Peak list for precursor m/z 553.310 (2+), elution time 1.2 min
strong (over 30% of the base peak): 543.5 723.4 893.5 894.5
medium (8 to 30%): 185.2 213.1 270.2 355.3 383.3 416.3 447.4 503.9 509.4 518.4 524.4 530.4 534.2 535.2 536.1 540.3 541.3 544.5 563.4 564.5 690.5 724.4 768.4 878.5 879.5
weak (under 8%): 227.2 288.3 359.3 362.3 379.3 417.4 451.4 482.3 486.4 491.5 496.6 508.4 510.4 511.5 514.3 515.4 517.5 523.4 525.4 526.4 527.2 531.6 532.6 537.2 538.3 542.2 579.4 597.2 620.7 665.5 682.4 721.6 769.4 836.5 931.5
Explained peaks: 893.5 y8, 723.4 y6, 894.5 y8 isotope, 543.5 b5, 724.4 y6 isotope, 503.9 y9²⁺, 355.3 a4, 563.4 y5, 213.1 b2, 416.3 y4, 383.3 b4, 185.2 a2, 270.2 b3, 447.4 y8²⁺, 690.5 b6, 564.5 y5 isotope, 836.5 y7, 362.3 y6²⁺, 931.5 b9, 359.3 y3, 417.4 y4 isotope, 288.3 y2
Proposed sequence: VLGIC(+57.02)FGALR (prob. 99%)
PTMs: carbamidomethylation on C5; Theoretical neutral mass: 1104.6114 Da; Backbone bonds with an ion: 9 of 9; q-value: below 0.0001; Order not fixed by the main ion series: none

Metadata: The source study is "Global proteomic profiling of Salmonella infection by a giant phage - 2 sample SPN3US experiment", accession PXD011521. The protein sample was treated with trypsin for digestion. Mass spectrometer used: LTQ Orbitrap Velos. The fragment scans are low resolution (about ±0.5 m/z).